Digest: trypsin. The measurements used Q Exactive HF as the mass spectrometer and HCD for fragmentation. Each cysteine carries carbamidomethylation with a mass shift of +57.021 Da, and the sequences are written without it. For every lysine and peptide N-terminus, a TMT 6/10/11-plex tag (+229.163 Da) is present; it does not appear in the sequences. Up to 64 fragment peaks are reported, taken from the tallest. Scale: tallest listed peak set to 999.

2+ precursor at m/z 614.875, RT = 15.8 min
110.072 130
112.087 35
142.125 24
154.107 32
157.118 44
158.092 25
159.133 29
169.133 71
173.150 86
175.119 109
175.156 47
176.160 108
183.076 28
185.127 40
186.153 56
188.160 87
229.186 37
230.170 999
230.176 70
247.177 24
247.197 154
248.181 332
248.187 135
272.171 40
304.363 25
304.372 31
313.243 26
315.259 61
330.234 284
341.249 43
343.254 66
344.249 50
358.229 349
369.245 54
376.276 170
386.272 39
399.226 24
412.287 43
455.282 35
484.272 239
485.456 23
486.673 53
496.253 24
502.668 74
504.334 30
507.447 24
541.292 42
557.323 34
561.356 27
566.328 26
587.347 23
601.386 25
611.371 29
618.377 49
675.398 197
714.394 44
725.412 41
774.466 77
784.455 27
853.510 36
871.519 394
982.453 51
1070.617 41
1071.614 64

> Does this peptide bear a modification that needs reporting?
No, there is none to report.

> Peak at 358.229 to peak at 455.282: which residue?
Between the peaks lies a gap of 97.053, matching proline (P), for which the residue mass is 97.053.

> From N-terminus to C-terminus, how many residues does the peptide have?
8 residues in total.

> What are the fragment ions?
230.170: whole tag; 871.519: y7; 358.229: b1; 330.234: a1; 675.398: y5; 376.276: y1; 774.466: y6; 618.377: y4; 725.412: b6; 455.282: b2; 504.334: y2; 611.371: b4; 561.356: y3; 496.253: internal PVGGGQ

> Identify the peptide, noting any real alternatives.
QPVGGGQK 99%

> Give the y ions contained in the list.
y1, y2, y3, y4, y5, y6 and y7.

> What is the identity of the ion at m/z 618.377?
m/z 618.377 is labelled y4, which refers to the last 4 residues (GGQK), charge 1+.

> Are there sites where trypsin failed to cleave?
None.